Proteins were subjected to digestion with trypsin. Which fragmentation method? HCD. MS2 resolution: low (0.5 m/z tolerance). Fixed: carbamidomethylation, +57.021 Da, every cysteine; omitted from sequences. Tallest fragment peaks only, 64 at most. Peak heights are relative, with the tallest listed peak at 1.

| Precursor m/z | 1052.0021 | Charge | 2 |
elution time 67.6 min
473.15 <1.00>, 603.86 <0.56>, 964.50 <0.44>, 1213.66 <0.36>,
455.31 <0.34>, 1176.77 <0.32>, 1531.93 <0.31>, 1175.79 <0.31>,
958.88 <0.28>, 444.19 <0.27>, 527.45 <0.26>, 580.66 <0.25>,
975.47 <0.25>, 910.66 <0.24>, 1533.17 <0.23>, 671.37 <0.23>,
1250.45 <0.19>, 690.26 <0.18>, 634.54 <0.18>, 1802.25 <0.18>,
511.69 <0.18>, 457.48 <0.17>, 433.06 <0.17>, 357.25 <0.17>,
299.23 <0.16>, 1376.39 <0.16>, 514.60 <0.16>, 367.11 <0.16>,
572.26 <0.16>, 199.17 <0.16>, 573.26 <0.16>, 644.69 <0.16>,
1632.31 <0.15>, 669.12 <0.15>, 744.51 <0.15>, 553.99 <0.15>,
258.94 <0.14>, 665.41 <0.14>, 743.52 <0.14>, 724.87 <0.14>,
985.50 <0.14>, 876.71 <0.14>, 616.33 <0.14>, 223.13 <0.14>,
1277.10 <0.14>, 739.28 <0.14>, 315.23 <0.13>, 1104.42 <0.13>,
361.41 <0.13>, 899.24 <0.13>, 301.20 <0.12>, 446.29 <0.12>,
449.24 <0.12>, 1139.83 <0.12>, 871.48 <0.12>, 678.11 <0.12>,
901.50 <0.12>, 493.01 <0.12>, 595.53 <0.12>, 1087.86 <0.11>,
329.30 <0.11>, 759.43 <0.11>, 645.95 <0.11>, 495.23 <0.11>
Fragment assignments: 361.41 y3, 455.31 b5-18, 473.15 b5, 572.26 b6, 876.71 y8, 910.66 b9-18, 1175.79 y11, 1531.93 y14
Likeliest peptide: SGTVQVQVEPDSPAFAEADR
Posterior probability: 85%
Bond coverage: 5 of 19; Protein: Aspartate--tRNA(Asp) ligase (aspS1, Q9RUN7); Taxon: Deinococcus radiodurans; Neutral mass: 2101.990 Da